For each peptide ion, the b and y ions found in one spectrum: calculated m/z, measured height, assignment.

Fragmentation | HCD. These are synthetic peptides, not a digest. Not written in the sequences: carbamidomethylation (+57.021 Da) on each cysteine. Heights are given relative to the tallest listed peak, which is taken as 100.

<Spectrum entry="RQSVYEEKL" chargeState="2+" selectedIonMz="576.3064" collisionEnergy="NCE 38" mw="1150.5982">
<x>132.10 236.14 260.20 285.17 372.20 389.24 471.27 634.33 763.37 892.42 1020.51</x>
<intensity>3 1 27 3 8 4 36 49 100 77 7</intensity>
<ion>"y1" "b4^2+" "y2" "b2" "b3" "y3" "b4" "b5" "b6" "b7" "b8"</ion>
</Spectrum>

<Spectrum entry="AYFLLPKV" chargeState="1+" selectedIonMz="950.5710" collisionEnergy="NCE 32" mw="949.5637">
<x>235.11 246.18 343.23 382.18 456.32 495.26 569.40 608.34 716.47</x>
<intensity>23 11 69 100 10 38 3 6 2</intensity>
<ion>"b2" "y2" "y3" "b3" "y4" "b4" "y5" "b5" "y6"</ion>
</Spectrum>

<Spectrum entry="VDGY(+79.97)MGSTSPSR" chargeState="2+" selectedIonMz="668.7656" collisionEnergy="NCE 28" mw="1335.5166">
<x>175.12 215.10 272.12 359.20 446.24 515.15 547.28 561.72 634.32 691.34 822.38 1065.41 1122.43 1237.46</x>
<intensity>7 22 8 43 24 27 29 10 30 100 75 8 40 22</intensity>
<ion>"y1" "b2" "b3" "y3" "y4" "b4" "y5" "y10^2+" "y6" "y7" "y8" "y9" "y10" "y11"</ion>
</Spectrum>

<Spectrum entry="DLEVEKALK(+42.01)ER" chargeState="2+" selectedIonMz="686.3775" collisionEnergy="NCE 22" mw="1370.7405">
<x>175.12 229.12 304.16 358.16 457.23 474.27 507.80 572.32 586.27 587.35 628.86 658.39 785.40 786.48 898.49 915.53 1014.59 1143.64</x>
<intensity>16 29 7 55 30 24 46 45 32 27 100 73 23 56 18 72 24 5</intensity>
<ion>"y1" "b2" "y2" "b3" "b4" "y3" "y8^2+" "y9^2+" "b5" "y4" "y10^2+" "y5" "b7" "y6" "b8" "y7" "y8" "y9"</ion>
</Spectrum>

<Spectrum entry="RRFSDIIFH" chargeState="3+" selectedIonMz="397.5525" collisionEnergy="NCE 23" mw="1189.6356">
<x>156.08 157.11 303.15 331.67 388.21 416.23 444.76 518.29 529.31 888.51</x>
<intensity>76 1 12 45 16 5 47 100 6 2</intensity>
<ion>"y1" "b2^2+" "y2" "b5^2+" "b6^2+" "y3" "b7^2+" "b8^2+" "y4" "b7"</ion>
</Spectrum>

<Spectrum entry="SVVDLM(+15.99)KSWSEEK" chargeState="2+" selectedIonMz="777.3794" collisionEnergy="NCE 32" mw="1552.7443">
<x>147.11 187.11 276.16 286.18 401.20 405.20 492.23 577.28 634.79 661.32 678.31 684.33 733.86 765.34 893.44 1040.47 1153.56 1268.58 1367.65</x>
<intensity>28 100 27 11 30 6 29 19 15 6 22 42 8 51 39 24 12 32 15</intensity>
<ion>"y1" "b2" "y2" "b3" "b4" "y3" "y4" "y9^2+" "y10^2+" "b6" "y5" "y11^2+" "y12^2+" "y6" "y7" "y8" "y9" "y10" "y11"</ion>
</Spectrum>